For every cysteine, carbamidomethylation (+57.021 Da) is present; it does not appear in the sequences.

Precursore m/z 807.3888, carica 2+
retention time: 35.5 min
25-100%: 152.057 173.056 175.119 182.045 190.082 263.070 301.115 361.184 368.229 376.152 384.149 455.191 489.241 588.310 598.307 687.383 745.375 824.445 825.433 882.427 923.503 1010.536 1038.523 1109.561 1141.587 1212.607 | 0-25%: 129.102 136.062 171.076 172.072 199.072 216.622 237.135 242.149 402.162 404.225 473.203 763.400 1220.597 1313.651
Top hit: DGQTAMSVHVVQGER [very high, 99%]
Modifications: none; Share of listed intensity explained: 51%; Bond coverage: 12 of 14; Order taken from the database: D1-G2, G13-E14
Peak annotations:
173.056	b2
175.119	y1
237.135	int(VH)
301.115	b3
361.184	y3
384.149	b4-18
402.162	b4
455.191	b5-18
473.203	b5
489.241	y4
588.310	y5
598.307	y11-17^2+
687.383	y6
824.445	y7
923.503	y8
1010.536	y9
1141.587	y10
1212.607	y11
1313.651	y12
Another precursor seems to contribute: DM[Oxidation]LQAGVHFGHQTR (2+), giving b2 263.070, b3 376.152, y3 404.225, y6 745.375, y9 1038.523, y10 1109.561

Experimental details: Organisms in this study: Candida albicans and Proteus mirabilis HI4320. Sample details: strain: HI4320; medium: KBM cell culture medium; treatment: none (unconditioned medium); time: 5 h. Proteins were subjected to digestion with trypsin. Spectrometer: Q Exactive HF.